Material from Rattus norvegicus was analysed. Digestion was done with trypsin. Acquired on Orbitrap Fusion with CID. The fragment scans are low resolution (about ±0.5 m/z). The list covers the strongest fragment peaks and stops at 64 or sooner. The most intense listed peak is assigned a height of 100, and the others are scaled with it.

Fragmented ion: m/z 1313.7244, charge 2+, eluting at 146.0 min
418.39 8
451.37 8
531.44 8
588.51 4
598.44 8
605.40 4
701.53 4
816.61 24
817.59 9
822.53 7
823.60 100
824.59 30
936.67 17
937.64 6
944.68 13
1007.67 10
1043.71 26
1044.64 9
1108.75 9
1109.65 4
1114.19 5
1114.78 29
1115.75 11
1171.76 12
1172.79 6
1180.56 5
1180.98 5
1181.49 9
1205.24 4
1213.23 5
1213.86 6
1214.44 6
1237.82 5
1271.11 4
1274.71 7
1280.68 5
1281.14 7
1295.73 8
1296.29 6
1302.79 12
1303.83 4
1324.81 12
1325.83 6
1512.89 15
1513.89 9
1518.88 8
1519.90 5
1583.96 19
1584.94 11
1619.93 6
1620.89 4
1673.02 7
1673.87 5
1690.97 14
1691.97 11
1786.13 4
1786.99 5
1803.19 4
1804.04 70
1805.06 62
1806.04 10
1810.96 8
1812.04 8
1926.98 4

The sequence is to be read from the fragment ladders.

The precursor m/z of 1313.7244 at charge 2+ translates to a neutral mass of 2625.434 Da.

y series | from C-terminus | start H2O + H+ (19.018):
y1 451.37: +432.35 = K(+304.21)
y2 598.44: +147.07 = F
y(n) 823.60: +225.16 = a gap that fits P + Q (order open)
y(n) 936.67: +113.07 = L/I
y(n) 1007.67: +71.00 = A
y(n) 1108.75: +101.08 = T
y(n) 1237.82: +129.07 = E
y(n) 1324.81: +86.99 = S
y(n) 1512.89: +188.08 = a gap that fits G + M, or S + T (order open)
y(n) 1583.96: +71.07 = A
y(n) 1810.96: +227.00 = a gap that fits A + R, or L/I + N, or Q + V (order open)
Going from the last y ion to the whole peptide (MH+): 815.48 = residues not identified by this step

b series read N-terminus first; origin at a proton (1.007):
b1 418.39: +417.38 = L/I with the terminal +304.21
b2 531.44: +113.05 = L/I
b3 588.51: +57.07 = G
b4 701.53: +113.02 = L/I
b5 816.61: +115.08 = D
b6 944.68: +128.07 = Q
b7 1043.71: +99.03 = V
b8 1114.78: +71.07 = A
b9 1171.76: +56.98 = G
b10 1302.79: +131.03 = M
b12 1518.88: +216.09 = a gap that fits C + L/I, or D + T, or E + S (order open)
b13 1619.93: +101.05 = T
b14 1690.97: +71.04 = A
b15 1804.04: +113.07 = L/I

These steps get as far as (+304.21)-LLGLDQVAGMSETAL<225.16>FK(+304.21), leaving the gaps open. L stands for leucine or isoleucine, which have the same mass.

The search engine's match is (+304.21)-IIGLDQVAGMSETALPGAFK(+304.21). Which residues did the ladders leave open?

225.16 = PGA (calculated 225.111)
Its calculated mass is 2625.466 Da, and the precursor gives 2625.434.

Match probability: 0.99
Interpreted peaks: 451.37: y1+ | 598.44: y2+ | 823.60: y5+ | 936.67: y6+ | 1007.67: y7+ | 1108.75: y8+ | 1237.82: y9+ | 1324.81: y10+ | 1512.89: y12+ | 1583.96: y13+ | 1810.96: y15+ | 418.39: b1+ | 531.44: b2+ | 588.51: b3+ | 701.53: b4+ | 816.61: b5+ | 944.68: b6+ | 1043.71: b7+ | 1114.78: b8+ | 1171.76: b9+ | 1302.79: b10+ | 1518.88: b12+ | 1619.93: b13+ | 1690.97: b14+ | 1804.04: b15+ | 1673.02: b14-H2O+ | 1786.13: b15-H2O+ | 817.59: b5+ isotope | 824.59: y5+ isotope | 937.64: y6+ isotope | 1044.64: b7+ isotope | 1109.65: y8+ isotope | 1115.75: b8+ isotope | 1172.79: b9+ isotope | 1303.83: b10+ isotope | 1325.83: y10+ isotope | 1513.89: y12+ isotope | 1519.90: b12+ isotope | 1584.94: y13+ isotope | 1620.89: b13+ isotope | 1691.97: b14+ isotope | 1805.06: b15+ isotope | 1812.04: y15+ isotope